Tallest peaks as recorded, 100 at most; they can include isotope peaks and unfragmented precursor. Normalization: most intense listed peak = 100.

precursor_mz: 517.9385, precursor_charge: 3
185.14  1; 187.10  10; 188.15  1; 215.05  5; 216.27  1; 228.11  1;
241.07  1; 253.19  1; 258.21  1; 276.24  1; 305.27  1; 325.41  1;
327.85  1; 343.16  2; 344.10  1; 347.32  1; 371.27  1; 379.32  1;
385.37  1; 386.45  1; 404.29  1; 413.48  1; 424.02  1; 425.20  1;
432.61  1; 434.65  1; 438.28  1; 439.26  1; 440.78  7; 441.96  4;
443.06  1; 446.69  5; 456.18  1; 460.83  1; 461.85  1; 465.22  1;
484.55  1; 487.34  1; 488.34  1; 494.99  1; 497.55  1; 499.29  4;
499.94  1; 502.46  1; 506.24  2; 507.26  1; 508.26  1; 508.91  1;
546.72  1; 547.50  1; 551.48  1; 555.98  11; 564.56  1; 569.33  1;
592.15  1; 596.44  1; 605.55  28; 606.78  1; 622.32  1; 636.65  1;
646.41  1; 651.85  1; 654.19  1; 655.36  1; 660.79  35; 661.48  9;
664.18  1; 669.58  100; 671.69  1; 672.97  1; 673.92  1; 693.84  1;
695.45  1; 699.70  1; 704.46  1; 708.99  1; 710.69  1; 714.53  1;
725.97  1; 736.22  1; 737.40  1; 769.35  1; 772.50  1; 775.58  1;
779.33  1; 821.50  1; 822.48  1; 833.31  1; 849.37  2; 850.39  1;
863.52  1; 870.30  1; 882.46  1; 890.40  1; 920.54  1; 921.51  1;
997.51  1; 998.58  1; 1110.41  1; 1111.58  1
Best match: TLQVIDLDHPDSAK, 0.90
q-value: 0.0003 | From protein: HECT-type E3 ubiquitin transferase (OsJ_35924, B9GCX0) | Organism: Oryza sativa | Order not fixed by the main ion series: T1-L2, I5-K14
Peaks accounted for: 669.58 y12++, 660.79 y12-NH3++ or y12-H2O++, 605.55 y11++, 555.98 y10++, 187.10 a2, 215.05 b2, 446.69 y12+++

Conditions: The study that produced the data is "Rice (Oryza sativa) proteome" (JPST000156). Sample origin: Oryza sativa. Proteins were proteolysed with trypsin. Recorded on LTQ Orbitrap. Expect fragment mass errors of up to 0.5 m/z.